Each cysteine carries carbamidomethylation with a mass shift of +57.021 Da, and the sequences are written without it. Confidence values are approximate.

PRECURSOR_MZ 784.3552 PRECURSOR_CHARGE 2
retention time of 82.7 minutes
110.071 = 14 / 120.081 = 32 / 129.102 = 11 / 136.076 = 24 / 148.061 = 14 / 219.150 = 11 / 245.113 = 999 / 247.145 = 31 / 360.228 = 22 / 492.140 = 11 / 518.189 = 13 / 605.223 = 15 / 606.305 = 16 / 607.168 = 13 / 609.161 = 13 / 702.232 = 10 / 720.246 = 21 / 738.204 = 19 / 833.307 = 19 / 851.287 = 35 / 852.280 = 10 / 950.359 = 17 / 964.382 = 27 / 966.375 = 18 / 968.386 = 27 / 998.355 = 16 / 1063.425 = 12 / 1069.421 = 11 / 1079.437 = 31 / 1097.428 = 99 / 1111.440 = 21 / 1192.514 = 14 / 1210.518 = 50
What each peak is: {"148.061": "y1", "245.113": "y2", "247.145": "b2", "360.228": "b3", "968.386": "b8", "1097.428": "b9", "1210.518": "b10", "219.150": "a2", "492.140": "int(SCDE)", "518.189": "int(CDEL)", "120.081": "imm F"}
Putative IDs:
1. VFIMDSCDELIPE (prob. 99%)
Monoisotopic mass: 1566.6946 Da | Error: +0.8 ppm | Matched intensity: 77% | Bonds covered: 7 of 12 | Protein match: Heat shock protein HSP 90-beta (Hsp90ab1, P11499) | Specificity: one end was not made by the enzyme

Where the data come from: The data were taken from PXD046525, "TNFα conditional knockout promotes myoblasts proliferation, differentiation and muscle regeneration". The biological source of the sample is Mus musculus. Enzymatic digestion was performed using trypsin. Spectra were recorded on Orbitrap Exploris 480 using HCD fragmentation.